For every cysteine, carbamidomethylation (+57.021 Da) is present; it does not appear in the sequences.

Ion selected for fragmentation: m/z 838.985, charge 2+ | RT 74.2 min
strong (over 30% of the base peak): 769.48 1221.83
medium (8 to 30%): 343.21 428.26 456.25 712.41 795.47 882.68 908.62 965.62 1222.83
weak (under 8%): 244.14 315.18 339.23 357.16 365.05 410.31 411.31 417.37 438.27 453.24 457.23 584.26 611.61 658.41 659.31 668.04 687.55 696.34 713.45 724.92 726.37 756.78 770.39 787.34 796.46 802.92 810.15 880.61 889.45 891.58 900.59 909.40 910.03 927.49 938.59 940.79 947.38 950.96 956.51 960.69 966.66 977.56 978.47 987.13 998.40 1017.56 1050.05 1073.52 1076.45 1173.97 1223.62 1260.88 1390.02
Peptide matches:
1. AGDVIPEILGPVVELR (prob. 0.99)
Modified residues: none
Share of listed intensity explained: 77%
Backbone bonds with an ion: 7 of 15
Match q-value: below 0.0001
Measured neutral mass: 1675.955 Da
Residues whose order the peaks leave open: A1-D3, P6-I8, P11-V13, E14-R16
Assigned peaks: 244.14 -> b3, 315.18 -> a4, 343.21 -> b4, 417.37 -> y3, 428.26 -> a5, 438.27 -> b5-18, 456.25 -> b5, 457.23 -> b5 isotope, 611.61 -> y11(2+), 668.04 -> y12(2+), 712.41 -> y6, 713.45 -> y6 isotope, 769.48 -> y7, 770.39 -> y7 isotope, 795.47 -> b8, 796.46 -> b8 isotope, 882.68 -> y8, 908.62 -> b9, 965.62 -> b10, 966.66 -> b10 isotope, 977.56 -> y9-18, 978.47 -> y9-18 isotope, 1221.83 -> y11, 1222.83 -> y11 isotope

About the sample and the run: The sample was taken from Cutibacterium granulosum DSM 20700. Protease: trypsin. Mass spectrometer: Orbitrap Fusion Lumos. Fragmentation method: CID. Fragment m/z values are accurate only to about 0.5.